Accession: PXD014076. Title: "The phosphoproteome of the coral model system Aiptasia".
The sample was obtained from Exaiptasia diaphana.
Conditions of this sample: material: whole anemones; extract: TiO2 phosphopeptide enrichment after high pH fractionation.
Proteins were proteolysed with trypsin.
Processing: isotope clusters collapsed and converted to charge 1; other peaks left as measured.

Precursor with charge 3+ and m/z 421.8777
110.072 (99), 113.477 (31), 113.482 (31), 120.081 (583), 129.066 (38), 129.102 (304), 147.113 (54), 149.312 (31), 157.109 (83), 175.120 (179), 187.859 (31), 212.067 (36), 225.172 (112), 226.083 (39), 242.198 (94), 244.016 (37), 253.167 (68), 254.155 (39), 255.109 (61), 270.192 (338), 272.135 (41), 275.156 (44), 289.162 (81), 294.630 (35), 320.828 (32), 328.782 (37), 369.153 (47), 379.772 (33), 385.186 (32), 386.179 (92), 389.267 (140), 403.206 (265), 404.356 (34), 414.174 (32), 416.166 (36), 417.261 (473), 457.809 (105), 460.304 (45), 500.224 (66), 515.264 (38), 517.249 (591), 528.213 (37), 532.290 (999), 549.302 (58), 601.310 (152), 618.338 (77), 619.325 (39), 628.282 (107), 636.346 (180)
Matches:
* RLFDSQNNNR (0.99)
Mods: none | Theoretical neutral mass: 1262.6116 Da | Precursor neutral mass: 1262.611 Da
Labelled peaks: y(1) (175.120); y(2) (289.162); y(3) (403.206); y(4) (517.249); b(2) (270.192); b(3) (417.261); b(4) (532.290); b(5) (619.325); y(1)-H2O (157.109); y(2)-NH3 (272.135); y(3)-NH3 (386.179); y(4)-NH3 (500.224); y(5)-NH3 (628.282); b(2)-NH3 (253.167); b(4)-NH3 (515.264); b(5)-H2O (601.310); a(2) (242.198); a(3) (389.267); immonium F (120.081)